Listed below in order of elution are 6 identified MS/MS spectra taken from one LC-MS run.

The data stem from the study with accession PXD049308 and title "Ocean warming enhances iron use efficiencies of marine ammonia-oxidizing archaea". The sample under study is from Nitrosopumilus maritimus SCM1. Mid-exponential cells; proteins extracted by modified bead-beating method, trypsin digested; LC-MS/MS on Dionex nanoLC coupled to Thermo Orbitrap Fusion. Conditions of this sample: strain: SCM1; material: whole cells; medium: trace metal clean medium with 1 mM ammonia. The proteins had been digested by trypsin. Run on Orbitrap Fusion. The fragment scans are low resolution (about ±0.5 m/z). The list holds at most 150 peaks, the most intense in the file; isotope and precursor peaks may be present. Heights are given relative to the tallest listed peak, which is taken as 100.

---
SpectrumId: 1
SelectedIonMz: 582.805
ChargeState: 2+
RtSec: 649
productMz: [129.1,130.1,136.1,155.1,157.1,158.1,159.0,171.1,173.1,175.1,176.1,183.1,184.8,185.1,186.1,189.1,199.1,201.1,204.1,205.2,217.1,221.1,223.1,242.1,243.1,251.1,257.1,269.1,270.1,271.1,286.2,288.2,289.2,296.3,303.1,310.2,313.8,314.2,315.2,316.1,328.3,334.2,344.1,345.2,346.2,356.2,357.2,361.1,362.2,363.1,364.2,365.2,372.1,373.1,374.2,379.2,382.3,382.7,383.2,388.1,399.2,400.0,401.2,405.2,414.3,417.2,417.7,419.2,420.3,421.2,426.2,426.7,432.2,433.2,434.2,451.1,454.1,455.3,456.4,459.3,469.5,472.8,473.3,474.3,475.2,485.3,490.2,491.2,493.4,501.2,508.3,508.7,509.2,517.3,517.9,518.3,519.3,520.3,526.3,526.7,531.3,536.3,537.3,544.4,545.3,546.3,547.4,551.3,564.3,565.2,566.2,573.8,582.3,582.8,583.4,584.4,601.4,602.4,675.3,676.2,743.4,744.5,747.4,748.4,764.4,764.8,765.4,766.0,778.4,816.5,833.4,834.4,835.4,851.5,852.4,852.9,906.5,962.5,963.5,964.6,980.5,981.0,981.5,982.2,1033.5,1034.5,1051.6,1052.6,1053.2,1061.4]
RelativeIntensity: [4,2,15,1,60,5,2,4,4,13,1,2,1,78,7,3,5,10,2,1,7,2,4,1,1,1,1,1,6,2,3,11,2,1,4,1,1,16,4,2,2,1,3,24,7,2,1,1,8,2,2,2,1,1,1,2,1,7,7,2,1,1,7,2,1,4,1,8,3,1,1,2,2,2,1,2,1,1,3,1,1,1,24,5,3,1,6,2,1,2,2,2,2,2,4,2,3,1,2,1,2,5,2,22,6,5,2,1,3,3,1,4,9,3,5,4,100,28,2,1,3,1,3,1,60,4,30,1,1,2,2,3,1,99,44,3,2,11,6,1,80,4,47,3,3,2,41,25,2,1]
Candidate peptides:
1. LAESYGAQGIR 0.99
Ions assigned: 136.1 -> imm(Y); 157.1 -> a2 or y1-H2O; 175.1 -> y1; 185.1 -> b2; 286.2 -> a3; 288.2 -> y2; 314.2 -> b3; 345.2 -> y3; 382.7 -> y7^2; 383.2 -> b4-H2O; 401.2 -> b4; 456.4 -> y4-NH3; 473.3 -> y4; 474.3 -> y4+i; 536.3 -> a5; 544.4 -> y5; 545.3 -> y5+i; 564.3 -> b5; 601.4 -> y6; 602.4 -> y6+i; 747.4 -> y7-NH3; 748.4 -> y7-NH3+i; 764.4 -> y7; 833.4 -> y8-H2O; 834.4 -> y8-NH3; 835.4 -> y8-NH3+i; 851.5 -> y8; 852.4 -> y8+i; 962.5 -> y9-H2O or a10; 980.5 -> y9; 1033.5 -> y10-H2O; 1051.6 -> y10; 1052.6 -> y10+i

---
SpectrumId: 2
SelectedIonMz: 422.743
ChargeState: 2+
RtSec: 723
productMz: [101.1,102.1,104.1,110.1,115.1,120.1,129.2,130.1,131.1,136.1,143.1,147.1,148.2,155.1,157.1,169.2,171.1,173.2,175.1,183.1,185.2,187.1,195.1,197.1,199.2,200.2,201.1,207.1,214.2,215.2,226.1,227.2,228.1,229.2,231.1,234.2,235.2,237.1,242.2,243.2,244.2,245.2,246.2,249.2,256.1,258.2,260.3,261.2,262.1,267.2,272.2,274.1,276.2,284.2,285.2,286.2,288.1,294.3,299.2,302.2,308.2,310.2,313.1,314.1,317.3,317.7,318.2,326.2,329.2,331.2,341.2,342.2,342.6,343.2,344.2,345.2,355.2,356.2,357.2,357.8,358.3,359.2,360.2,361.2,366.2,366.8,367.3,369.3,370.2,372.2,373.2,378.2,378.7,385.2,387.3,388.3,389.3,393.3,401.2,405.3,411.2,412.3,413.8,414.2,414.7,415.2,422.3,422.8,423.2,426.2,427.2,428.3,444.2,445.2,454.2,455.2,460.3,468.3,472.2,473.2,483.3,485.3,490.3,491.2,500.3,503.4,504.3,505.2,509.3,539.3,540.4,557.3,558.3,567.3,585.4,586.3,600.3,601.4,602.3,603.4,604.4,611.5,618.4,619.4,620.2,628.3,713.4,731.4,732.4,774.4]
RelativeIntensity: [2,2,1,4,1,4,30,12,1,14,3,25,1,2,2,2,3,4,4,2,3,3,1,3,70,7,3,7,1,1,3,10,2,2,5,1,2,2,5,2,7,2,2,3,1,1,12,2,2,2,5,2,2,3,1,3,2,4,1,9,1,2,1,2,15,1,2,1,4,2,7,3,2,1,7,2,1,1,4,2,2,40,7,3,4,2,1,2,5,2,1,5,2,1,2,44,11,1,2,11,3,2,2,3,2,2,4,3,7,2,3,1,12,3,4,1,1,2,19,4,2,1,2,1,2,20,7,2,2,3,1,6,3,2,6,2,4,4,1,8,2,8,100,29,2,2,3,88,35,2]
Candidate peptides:
1. ILDDAGIK 0.99
Ions assigned: 129.2 -> y1-H2O; 147.1 -> y1; 199.2 -> a2; 227.2 -> b2; 242.2 -> y2-H2O; 260.3 -> y2; 317.3 -> y3; 388.3 -> y4; 389.3 -> y4+i; 503.4 -> y5; 504.3 -> y5+i; 585.4 -> b6; 586.3 -> b6+i; 600.3 -> y6-H2O; 618.4 -> y6; 619.4 -> y6+i; 731.4 -> y7; 732.4 -> y7+i

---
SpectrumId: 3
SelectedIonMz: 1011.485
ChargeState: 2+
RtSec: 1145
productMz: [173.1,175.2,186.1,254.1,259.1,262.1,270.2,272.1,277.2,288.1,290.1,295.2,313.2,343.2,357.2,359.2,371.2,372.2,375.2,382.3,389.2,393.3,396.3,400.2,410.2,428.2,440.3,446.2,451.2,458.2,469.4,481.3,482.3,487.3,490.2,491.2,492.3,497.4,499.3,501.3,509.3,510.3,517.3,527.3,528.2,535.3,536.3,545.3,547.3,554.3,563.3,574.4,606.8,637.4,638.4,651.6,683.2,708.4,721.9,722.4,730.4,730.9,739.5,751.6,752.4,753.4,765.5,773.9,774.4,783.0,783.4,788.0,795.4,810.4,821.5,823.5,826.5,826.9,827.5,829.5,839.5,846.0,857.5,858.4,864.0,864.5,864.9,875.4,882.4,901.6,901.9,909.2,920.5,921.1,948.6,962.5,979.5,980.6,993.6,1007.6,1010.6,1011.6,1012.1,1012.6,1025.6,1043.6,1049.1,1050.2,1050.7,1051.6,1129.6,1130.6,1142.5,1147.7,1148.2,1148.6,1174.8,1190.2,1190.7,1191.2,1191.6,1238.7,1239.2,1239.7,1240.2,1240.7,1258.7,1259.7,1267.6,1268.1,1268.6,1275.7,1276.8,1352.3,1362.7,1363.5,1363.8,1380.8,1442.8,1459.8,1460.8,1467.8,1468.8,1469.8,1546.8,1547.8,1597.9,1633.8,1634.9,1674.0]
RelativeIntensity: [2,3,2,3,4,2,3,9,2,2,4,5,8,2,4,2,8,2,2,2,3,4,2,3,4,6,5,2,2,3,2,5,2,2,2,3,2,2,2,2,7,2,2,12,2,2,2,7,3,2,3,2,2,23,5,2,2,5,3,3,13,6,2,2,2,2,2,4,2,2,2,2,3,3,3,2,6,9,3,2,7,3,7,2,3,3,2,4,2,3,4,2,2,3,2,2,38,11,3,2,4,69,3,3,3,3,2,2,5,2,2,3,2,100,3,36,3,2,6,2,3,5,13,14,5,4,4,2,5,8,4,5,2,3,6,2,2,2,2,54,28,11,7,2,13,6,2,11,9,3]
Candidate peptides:
1. TSTVSSPSQPAPSSAPFMSR 0.99
Ions assigned: 175.2 -> y1; 272.1 -> b3-H2O; 290.1 -> b3; 371.2 -> b4-H2O; 372.2 -> b4-H2O+i; 389.2 -> b4; 393.3 -> y3; 458.2 -> b5-H2O; 545.3 -> b6-H2O; 563.3 -> b6; 637.4 -> y5; 708.4 -> y6; 730.4 -> y14^2 or b8-NH3; 773.9 -> y15^2; 795.4 -> y7; 857.5 -> b9-H2O; 864.5 -> y8-H2O; 875.4 -> b9; 882.4 -> y8; 979.5 -> y9; 980.6 -> y9+i; 1025.6 -> b11-H2O; 1043.6 -> b11; 1050.7 -> y10; 1051.6 -> y10+i; 1130.6 -> y11-NH3; 1147.7 -> y11; 1258.7 -> y12-NH3; 1259.7 -> y12-NH3+i; 1275.7 -> y12; 1276.8 -> y12+i; 1362.7 -> y13; 1442.8 -> y14-NH3; 1459.8 -> y14; 1460.8 -> y14+i; 1546.8 -> y15; 1547.8 -> y15+i; 1633.8 -> y16; 1634.9 -> y16+i

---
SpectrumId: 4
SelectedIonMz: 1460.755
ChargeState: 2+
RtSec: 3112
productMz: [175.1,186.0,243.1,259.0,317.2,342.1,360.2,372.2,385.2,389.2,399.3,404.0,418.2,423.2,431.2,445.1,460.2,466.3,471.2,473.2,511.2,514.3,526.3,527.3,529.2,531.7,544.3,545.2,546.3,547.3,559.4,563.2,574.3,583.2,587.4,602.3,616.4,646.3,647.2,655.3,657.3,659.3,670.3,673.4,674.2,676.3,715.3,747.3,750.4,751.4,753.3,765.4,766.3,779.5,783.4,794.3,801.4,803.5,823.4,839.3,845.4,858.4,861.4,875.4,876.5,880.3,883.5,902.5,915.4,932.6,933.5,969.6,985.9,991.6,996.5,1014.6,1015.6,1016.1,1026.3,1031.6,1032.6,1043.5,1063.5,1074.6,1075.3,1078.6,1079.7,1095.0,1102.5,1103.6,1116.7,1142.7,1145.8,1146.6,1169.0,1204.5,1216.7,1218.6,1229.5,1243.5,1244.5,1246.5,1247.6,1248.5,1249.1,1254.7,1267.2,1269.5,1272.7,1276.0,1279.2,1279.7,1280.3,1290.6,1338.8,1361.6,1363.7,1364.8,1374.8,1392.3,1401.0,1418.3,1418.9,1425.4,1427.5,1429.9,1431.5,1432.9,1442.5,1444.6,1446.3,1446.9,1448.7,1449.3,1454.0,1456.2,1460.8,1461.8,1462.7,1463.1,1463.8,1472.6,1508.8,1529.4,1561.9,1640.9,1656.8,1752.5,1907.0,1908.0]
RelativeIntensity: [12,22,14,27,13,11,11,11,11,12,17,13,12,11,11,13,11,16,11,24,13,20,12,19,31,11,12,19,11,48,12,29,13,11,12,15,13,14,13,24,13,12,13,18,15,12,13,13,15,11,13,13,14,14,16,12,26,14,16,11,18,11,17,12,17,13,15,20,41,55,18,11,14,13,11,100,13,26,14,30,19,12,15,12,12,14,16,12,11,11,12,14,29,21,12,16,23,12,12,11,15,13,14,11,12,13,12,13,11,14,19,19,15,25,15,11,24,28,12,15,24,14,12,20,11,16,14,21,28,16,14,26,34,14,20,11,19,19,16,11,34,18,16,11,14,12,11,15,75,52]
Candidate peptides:
1. IEVEAGDSNVPFTVVFANVGTQDITGIK 0.90
Ions assigned: 243.1 -> b2; 317.2 -> y3; 342.1 -> b3; 418.2 -> y4; 471.2 -> b4; 514.3 -> a5 or y5-NH3; 646.3 -> y6; 783.4 -> b8-H2O; 801.4 -> b8; 875.4 -> y8; 915.4 -> b9; 932.6 -> y9; 933.5 -> y9+i; 996.5 -> b10-H2O; 1014.6 -> b10; 1015.6 -> b10+i; 1031.6 -> y10; 1032.6 -> y10+i; 1145.8 -> y11; 1216.7 -> y12; 1363.7 -> y13; 1561.9 -> y15; 1907.0 -> y18; 1908.0 -> y18+i

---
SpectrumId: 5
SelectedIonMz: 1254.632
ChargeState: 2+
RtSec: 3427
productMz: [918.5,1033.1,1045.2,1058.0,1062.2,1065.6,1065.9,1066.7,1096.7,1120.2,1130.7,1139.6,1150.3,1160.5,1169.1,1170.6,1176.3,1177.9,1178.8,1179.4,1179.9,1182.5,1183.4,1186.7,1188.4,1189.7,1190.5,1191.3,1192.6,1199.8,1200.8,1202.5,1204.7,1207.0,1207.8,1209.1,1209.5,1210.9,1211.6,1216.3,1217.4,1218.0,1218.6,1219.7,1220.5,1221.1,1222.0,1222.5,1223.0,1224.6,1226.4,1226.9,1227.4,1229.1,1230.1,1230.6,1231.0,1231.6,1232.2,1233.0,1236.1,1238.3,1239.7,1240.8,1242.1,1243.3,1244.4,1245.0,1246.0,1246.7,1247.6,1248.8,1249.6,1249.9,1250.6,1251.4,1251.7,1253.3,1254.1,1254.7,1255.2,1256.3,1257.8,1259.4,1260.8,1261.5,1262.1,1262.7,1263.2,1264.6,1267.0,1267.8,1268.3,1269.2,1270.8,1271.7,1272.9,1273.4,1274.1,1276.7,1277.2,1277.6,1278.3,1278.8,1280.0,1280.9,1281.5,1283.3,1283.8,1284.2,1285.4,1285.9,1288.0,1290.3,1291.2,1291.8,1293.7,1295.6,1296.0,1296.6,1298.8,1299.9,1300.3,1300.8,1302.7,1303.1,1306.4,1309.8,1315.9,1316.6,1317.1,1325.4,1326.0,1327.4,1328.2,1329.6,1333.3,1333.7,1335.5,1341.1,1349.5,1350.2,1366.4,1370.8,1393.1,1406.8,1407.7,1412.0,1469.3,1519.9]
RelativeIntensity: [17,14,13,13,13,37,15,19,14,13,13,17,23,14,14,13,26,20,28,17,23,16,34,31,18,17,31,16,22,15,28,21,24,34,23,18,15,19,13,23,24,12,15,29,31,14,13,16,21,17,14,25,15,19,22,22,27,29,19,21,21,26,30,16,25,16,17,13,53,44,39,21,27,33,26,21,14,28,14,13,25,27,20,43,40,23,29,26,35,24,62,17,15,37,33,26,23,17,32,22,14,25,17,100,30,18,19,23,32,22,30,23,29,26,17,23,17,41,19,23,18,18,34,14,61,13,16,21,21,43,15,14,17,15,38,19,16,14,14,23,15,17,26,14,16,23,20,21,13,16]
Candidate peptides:
1. SIDELDTSQLDLIFSAVESQAAR 0.90
Ions assigned: 918.5 -> y9; 1065.6 -> y10; 1246.0 -> p-H2O^2; 1291.8 -> y12; 1406.8 -> y13; 1407.7 -> y13+i; 1519.9 -> y14

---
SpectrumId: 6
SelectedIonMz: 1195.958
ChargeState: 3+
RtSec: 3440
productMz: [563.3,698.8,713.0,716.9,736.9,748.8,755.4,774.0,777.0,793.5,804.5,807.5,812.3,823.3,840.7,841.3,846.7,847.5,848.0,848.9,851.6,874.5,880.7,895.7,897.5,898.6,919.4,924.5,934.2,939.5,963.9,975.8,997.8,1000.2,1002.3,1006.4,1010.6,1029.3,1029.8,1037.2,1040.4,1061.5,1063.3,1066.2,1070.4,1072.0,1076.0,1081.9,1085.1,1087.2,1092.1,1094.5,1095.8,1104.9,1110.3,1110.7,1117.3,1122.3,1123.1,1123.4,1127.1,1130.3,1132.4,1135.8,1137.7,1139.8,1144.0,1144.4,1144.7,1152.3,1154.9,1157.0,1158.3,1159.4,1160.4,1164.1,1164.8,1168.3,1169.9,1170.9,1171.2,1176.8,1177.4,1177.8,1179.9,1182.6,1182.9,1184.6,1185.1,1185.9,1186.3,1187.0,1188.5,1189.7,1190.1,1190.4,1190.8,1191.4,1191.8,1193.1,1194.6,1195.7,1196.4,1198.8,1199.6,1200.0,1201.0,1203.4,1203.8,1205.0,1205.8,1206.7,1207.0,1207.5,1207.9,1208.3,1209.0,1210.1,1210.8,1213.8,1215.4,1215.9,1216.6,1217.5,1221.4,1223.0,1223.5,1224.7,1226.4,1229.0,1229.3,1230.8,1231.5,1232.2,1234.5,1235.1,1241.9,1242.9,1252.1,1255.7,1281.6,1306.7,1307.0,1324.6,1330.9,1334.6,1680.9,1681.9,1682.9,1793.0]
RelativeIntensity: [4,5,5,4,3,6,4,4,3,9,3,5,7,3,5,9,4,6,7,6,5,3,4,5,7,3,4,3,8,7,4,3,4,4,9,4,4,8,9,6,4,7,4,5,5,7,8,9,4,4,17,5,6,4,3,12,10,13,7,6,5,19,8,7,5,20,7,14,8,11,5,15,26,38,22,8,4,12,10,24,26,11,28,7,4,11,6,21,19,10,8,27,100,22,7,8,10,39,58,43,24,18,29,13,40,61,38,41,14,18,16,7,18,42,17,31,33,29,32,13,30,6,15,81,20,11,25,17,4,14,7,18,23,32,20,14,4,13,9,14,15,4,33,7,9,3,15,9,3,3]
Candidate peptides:
1. LLGLEDRPAGQNC(cam)VVAVLPFDGYNIEDAIVLSK 0.90
Ions assigned: 847.5 -> b16^2; 874.5 -> y8; 1002.3 -> b19^2; 1076.0 -> b20^2; 1081.9 -> y20^2; 1680.9 -> y15; 1681.9 -> y15+i; 1793.0 -> b17